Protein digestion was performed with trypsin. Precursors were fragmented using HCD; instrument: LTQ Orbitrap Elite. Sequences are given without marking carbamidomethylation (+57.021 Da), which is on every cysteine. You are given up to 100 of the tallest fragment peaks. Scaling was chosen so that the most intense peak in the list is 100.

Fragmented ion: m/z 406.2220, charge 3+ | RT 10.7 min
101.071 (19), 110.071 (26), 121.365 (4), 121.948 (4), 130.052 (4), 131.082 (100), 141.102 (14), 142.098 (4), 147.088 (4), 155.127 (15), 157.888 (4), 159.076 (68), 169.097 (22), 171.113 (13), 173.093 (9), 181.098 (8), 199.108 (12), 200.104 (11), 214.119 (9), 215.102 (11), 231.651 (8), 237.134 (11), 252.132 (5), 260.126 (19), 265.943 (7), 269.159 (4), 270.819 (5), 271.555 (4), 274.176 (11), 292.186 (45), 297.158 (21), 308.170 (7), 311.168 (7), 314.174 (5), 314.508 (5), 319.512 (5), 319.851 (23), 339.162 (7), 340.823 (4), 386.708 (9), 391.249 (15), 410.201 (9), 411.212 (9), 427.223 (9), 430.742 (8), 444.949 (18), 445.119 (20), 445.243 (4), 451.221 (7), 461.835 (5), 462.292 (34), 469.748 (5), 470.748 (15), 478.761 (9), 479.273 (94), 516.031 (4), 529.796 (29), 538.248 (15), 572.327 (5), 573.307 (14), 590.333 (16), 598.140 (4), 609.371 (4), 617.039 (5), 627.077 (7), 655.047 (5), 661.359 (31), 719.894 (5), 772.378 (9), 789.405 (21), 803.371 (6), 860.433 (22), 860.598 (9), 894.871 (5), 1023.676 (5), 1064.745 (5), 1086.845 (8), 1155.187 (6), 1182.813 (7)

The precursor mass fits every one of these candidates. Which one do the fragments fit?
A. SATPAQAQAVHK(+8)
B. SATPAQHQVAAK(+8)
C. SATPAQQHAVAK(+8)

It's A: SATPAQAQAVHK(+8). Match counts for b and y ions: 10 for A, 7 for B and 7 for C.

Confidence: near certain, 99%
Peak assignments:
ion	m/z
y_1	155.127
y_2	292.186
y_3	391.249
y_4	462.292
y_4++	231.651
y_8++	430.742
y_9++	479.273
y_9+++	319.851
y_10++	529.796
b_2	159.076
b_3	260.126
y_2-H2O	274.176
y_7-NH3++	386.708
b_4-H2O	339.162
b_5-H2O	410.201
a_2	131.082
int. PA-CO	141.102
int. PA	169.097
int. AV	171.113
int. AT	173.093
int. TP-H2O	181.098
int. TP	199.108
int. AQ	200.104
int. VH	237.134
int. PAQ	297.158
int. AVH	308.170
immonium Q	101.071
immonium H	110.071